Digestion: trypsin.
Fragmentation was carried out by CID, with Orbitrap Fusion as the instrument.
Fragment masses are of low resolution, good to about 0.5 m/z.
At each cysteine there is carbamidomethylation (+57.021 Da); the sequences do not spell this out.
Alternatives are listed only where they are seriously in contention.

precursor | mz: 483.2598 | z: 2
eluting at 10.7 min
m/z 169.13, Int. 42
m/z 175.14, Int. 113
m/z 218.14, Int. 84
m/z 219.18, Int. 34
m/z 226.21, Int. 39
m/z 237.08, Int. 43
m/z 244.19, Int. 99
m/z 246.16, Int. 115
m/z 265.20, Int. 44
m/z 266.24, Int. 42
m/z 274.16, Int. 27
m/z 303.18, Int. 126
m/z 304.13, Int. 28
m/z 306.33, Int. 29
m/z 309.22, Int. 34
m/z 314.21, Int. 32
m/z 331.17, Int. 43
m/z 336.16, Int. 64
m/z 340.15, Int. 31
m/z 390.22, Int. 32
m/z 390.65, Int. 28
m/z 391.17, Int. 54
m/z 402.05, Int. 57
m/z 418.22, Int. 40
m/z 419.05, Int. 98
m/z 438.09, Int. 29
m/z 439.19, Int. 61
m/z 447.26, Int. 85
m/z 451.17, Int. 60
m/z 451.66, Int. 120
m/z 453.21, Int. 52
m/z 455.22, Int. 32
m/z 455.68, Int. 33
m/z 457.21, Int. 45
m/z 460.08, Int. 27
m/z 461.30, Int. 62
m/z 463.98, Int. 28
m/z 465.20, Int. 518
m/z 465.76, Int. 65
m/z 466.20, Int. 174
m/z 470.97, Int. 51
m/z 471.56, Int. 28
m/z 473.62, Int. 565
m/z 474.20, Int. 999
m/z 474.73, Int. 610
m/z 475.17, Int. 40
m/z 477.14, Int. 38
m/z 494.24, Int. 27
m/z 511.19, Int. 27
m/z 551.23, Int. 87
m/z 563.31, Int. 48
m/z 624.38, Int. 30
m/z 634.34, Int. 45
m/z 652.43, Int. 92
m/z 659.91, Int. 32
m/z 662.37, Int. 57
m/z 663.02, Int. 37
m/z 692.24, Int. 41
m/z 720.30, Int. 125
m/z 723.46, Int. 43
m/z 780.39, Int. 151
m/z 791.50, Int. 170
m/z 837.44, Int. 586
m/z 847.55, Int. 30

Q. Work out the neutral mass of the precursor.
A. From (m/z − 1.00728) × 2 we get 964.505 Da.

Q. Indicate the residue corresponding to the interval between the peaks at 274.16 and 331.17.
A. Observed difference: 57.01. Matching residue: glycine (G). Residue mass: 57.02.

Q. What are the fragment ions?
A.
ion	m/z
y1	175.14
y2	274.16
y3	331.17
y4	494.24
y5	551.23
y6	652.43
y7	723.46
y8	780.39
y9	837.44
b9	791.50
y6-18	634.34
b2-17	169.13
b3-17	226.21
b6-17	455.22
parent-18^2	474.20

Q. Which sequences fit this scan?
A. {"KGGATGYGVR": "99%"}

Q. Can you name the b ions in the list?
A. b9.

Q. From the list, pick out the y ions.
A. y1, y2, y3, y4, y5, y6, y7, y8 and y9.